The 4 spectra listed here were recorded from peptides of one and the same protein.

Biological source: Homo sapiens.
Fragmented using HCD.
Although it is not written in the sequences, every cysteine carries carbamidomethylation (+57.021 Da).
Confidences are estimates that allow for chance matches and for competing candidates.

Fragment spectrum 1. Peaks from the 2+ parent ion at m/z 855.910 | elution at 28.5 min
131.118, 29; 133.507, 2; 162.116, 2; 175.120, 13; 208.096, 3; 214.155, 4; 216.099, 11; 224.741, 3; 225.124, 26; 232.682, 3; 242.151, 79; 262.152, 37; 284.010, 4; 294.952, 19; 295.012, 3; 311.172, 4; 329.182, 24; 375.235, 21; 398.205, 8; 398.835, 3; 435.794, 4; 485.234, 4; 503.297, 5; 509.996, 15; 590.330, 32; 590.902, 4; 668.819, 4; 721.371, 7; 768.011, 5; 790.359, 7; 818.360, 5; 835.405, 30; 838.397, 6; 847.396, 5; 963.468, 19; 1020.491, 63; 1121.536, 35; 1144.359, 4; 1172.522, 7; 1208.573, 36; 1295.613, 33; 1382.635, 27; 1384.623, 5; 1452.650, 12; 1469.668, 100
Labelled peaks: 175.120: y1 +R; 262.152: y2 +S; 375.235: y3 +I; 503.297: y4 +Q; 590.330: y5 +S; 721.371: y6 +M; 835.405: y7 +N; 963.468: y8 +Q; 1020.491: y9 +G; 1121.536: y10 +T; 1208.573: y11 +S; 1295.613: y12 +S; 1382.635: y13 +S; 1469.668: y14 +S; 242.151: b2 +IQ; 329.182: b3 +S; 1452.650: y14-NH3; 790.359: y15-H2O 2+; 225.124: b2-NH3; 311.172: b3-H2O; 398.205: b4-H2O; 485.234: b5-H2O; 214.155: a2; 847.396: p-NH3 2+; 216.099: QS internal
Sequence: IQSSSSTGQNMSQISR, almost certain

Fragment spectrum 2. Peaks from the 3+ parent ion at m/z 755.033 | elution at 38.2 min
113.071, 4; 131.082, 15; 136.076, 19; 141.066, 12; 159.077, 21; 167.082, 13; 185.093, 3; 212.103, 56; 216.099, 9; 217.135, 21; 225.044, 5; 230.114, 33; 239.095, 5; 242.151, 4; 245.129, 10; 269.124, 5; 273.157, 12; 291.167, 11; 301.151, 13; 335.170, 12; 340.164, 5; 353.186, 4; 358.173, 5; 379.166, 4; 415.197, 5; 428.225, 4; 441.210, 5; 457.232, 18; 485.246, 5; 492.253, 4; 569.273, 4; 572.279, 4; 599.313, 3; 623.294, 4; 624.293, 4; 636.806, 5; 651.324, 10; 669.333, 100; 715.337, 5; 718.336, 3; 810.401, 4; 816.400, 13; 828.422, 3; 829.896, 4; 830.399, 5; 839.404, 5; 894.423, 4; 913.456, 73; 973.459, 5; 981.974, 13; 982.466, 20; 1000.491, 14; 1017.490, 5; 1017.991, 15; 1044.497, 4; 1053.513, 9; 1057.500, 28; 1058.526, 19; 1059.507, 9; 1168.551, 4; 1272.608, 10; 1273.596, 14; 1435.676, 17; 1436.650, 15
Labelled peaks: 291.167: y3 +SGK; 428.225: y4 +H; 485.246: y5 +G; 572.279: y6 +S; 669.333: y7 +P; 335.170: y7 2+; 816.400: y8 +F; 913.456: y9 +P; 457.232: y9 2+; 1000.491: y10 +S; 1057.500: y11 +G; 1272.608: y13 +SQ; 636.806: y13 2+; 1435.676: y14 +Y; 718.336: y14 2+; 981.974: y19 2+; 1017.490: y20 2+ +A; 159.077: b2 +AS; 230.114: b3 +A; 301.151: b4 +A; 358.173: b5 +G; 715.337: b8 +TQQ; 828.422: b9 +I; 273.157: y3-H2O; 651.324: y7-H2O; 982.466: y10-H2O; 1168.551: y12-NH3; 829.896: y16-H2O 2+; 830.399: y16-NH3 2+; 894.423: y17-NH3 2+; 1044.497: y21-NH3 2+; 141.066: b2-H2O; 212.103: b3-H2O; 340.164: b5-H2O; 441.210: b6-H2O; 569.273: b7-H2O; 810.401: b9-H2O; 131.082: a2; 167.082: SP-H2O internal; 185.093: SP internal; 216.099: SQ internal; 217.135: PF-CO internal; 242.151: QI internal; 245.129: PF internal; 415.197: GTQQ internal; 623.294: PFPSGH internal; 136.076: imm Y
Sequence: ASAAGTQQIYSQGSPFPSGHSGK, almost certain

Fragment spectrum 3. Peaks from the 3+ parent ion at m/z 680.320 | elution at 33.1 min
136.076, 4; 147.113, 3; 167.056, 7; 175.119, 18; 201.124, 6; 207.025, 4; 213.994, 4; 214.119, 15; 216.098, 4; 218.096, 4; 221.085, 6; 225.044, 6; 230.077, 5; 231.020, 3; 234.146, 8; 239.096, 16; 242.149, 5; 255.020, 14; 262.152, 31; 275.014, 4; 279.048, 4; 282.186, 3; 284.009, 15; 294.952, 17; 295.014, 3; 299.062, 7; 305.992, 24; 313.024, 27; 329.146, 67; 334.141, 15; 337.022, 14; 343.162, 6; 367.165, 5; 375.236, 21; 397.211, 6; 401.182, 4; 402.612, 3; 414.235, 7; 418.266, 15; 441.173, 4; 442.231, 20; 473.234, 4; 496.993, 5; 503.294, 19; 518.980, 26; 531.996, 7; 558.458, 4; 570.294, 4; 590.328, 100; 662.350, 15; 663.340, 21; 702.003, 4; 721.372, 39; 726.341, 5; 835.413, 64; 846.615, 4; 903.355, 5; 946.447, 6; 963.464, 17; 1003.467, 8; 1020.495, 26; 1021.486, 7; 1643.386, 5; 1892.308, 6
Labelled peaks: 175.119: y1 +R; 262.152: y2 +S; 375.236: y3 +I; 503.294: y4 +Q; 590.328: y5 +S; 721.372: y6 +M; 835.413: y7 +N; 963.464: y8 +Q; 1020.495: y9 +G; 214.119: b2 +VN; 329.146: b3 +D; 442.231: b4 +I; 570.294: b5 +Q; 946.447: y8-NH3; 473.234: y8-H2O 2+; 1003.467: y9-NH3; 726.341: b7-H2O; 414.235: a4; 201.124: IS internal; 216.098: QS internal; 230.077: ND internal; 242.149: IQ internal; 343.162: NDI internal; 401.182: TGQN internal
Sequence: VNDIQSSSSTGQNMSQISR, almost certain

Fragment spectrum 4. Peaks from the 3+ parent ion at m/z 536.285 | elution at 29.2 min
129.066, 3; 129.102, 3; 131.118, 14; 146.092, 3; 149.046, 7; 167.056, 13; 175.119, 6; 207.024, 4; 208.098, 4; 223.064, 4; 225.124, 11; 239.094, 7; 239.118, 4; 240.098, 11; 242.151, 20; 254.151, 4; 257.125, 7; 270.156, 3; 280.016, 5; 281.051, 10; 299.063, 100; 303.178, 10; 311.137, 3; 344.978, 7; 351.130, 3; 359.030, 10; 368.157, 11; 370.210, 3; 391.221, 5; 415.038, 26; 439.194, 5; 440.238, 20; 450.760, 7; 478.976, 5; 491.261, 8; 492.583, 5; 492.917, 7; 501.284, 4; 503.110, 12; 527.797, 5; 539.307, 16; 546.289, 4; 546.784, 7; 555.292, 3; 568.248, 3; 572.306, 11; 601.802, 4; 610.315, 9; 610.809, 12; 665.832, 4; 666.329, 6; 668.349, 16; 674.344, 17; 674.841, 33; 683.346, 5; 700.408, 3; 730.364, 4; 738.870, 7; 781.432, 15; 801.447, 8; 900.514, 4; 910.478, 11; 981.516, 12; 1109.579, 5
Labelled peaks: 175.119: y1 +R; 303.178: y2 +Q; 440.238: y3 +H; 539.307: y4 +V; 270.156: y4 2+; 668.349: y5 +E; 781.432: y6 +L; 391.221: y6 2+; 910.478: y7 +E; 981.516: y8 +A; 491.261: y8 2+; 1109.579: y9 +Q; 555.292: y9 2+; 683.346: y11 2+ +QQ; 242.151: b2 +LQ; 370.210: b3 +Q; 546.289: y9-H2O 2+; 546.784: y9-NH3 2+; 610.315: y10-H2O 2+; 610.809: y10-NH3 2+; 674.344: y11-H2O 2+; 674.841: y11-NH3 2+; 738.870: y12-NH3 2+; 225.124: b2-NH3; 257.125: QQ internal
Sequence: LQQQQAELEVHQR, almost certain

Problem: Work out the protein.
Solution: Aryl hydrocarbon receptor nuclear translocator 2 (ARNT2, Q9HBZ2).

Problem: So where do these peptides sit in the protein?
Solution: LQQQQAELEVHQR (441-453), ASAAGTQQIYSQGSPFPSGHSGK (513-535), VNDIQSSSSTGQNMSQISR (547-565), IQSSSSTGQNMSQISR (550-565).

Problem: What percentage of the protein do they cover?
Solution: Of the 717 residues in the protein, the peptides cover 55, or 8%.